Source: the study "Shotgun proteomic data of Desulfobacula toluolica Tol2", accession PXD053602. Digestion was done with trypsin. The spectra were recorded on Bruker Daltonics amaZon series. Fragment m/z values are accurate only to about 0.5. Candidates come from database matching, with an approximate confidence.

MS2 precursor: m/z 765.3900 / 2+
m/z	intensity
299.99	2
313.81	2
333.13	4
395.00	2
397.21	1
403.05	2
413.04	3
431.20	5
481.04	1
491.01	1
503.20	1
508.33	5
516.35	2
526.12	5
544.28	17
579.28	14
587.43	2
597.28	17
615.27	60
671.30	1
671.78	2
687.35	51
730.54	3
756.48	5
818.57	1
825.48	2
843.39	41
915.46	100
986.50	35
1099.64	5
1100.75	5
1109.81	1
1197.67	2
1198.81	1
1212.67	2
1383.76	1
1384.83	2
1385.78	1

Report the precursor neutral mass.
Neutral mass: 1528.765 Da; formula: (m/z − 1.00728) × 2.

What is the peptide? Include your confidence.
1. STEILAPMPGSIWK: 99%

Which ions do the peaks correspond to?
y2	333.13
b4-H2O	413.04
b4	431.20
b5-H2O	526.12
b5	544.28
a6	587.43
b6-H2O	597.28
b6	615.27
y6	687.35
precursor-H2O++	756.48
b8-H2O	825.48
b8	843.39
y8	915.46
y9	986.50
y10	1099.64
b12	1197.67
b12 isotope	1198.81
y11	1212.67
b13	1383.76

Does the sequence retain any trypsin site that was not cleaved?
Missed sites: 0.

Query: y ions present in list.
y2, y6, y8, y9, y10 and y11.

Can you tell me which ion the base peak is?
m/z 915.46, ion y8, the last 8 residues (PMPGSIWK), charge 1+.